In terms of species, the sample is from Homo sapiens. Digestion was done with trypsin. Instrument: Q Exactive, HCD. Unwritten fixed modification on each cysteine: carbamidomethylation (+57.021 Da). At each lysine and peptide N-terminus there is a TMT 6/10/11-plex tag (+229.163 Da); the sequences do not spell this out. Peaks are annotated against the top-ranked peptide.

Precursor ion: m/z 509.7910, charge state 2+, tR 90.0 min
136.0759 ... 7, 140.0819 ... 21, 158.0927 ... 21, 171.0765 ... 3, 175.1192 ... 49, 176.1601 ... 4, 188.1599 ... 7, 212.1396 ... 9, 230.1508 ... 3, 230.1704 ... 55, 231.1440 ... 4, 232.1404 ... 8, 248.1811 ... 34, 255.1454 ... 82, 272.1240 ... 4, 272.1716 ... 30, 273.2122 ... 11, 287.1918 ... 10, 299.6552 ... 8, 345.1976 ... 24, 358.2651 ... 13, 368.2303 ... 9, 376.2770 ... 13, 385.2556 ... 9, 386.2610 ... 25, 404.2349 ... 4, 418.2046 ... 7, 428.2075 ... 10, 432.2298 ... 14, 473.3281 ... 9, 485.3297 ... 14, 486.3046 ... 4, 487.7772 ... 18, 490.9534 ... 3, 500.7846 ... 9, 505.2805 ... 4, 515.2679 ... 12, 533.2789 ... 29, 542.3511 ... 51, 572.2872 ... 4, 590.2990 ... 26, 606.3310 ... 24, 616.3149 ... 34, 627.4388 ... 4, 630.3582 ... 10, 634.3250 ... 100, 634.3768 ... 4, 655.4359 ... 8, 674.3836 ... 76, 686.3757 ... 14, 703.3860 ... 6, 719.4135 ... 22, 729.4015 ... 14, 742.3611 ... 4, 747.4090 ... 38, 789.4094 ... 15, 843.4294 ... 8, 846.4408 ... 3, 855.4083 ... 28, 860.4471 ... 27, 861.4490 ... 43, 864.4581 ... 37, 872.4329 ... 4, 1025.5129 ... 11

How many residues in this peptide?
It contains 7 residues.

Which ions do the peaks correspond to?
ion	m/z
y1 +R	175.1192
y2 +P	272.1716
y3 +L	385.2556
y4 +T	486.3046
y6 +ST	674.3836
b1 +N(deam)	345.1976
b2 +S	432.2298
b3 +T	533.2789
b4 +T	634.3250
b5 +L	747.4090
y1-NH3	158.0927
y2-NH3	255.1454
y3-NH3	368.2303
b3-H2O	515.2679
b4-H2O	616.3149
b5-H2O	729.4015
a2	404.2349
a3	505.2805
a4	606.3310
a5	719.4135
precursor-H2O^2	500.7846
tag ion	230.1704

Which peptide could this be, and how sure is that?
  N(deam)STTLPR - very strong